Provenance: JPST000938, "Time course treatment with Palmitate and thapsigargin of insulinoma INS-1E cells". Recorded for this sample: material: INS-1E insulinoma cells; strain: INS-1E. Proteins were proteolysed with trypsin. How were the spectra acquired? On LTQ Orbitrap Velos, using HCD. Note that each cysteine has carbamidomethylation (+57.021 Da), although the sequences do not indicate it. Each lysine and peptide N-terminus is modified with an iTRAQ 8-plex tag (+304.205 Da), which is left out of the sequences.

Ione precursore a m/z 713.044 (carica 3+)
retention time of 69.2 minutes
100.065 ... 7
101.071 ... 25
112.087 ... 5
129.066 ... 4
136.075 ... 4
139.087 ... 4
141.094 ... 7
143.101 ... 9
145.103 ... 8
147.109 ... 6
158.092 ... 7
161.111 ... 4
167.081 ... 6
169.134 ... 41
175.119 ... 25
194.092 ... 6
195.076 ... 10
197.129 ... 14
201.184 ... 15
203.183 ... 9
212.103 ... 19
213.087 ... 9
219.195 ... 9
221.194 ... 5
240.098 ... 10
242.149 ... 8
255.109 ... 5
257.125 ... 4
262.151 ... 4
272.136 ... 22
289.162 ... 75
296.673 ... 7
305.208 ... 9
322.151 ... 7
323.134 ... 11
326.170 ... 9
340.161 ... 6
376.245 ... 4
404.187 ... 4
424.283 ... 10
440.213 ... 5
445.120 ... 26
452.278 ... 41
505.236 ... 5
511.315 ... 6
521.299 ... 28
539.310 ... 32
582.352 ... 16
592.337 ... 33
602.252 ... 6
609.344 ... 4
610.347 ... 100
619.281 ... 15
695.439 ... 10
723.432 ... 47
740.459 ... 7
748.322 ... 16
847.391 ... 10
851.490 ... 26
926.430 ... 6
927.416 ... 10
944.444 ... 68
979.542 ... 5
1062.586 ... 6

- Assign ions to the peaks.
  y1+ 175.119, y2+ 289.162, y3+ 404.187, y4+ 505.236, y5+ 619.281, y6+ 748.322, y7+ 847.391, y8+ 944.444, b1+ 452.278, b2+ 539.310, b3+ 610.347, b4+ 723.432, b5+ 851.490, b6+ 979.542, y1-NH3+ 158.092, y2-NH3+ 272.136, y5-NH3+ 602.252, y8-H2O+ 926.430, y8-NH3+ 927.416, b2-H2O+ 521.299, b3-H2O+ 592.337, b7-H2O+ 1062.586, a1+ 424.283, a2+ 511.315, a3+ 582.352, a4+ 695.439, internal PV-CO 169.134, internal PV 197.129, internal LQ 242.149, internal QQ 257.125, internal PVE 326.170, internal PVEN 440.213, Q immonium 101.071, R-NH3 immonium 112.087, intact tag 305.208

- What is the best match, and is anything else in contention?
  * FSALQQTLPVENTDNR - confident, 99%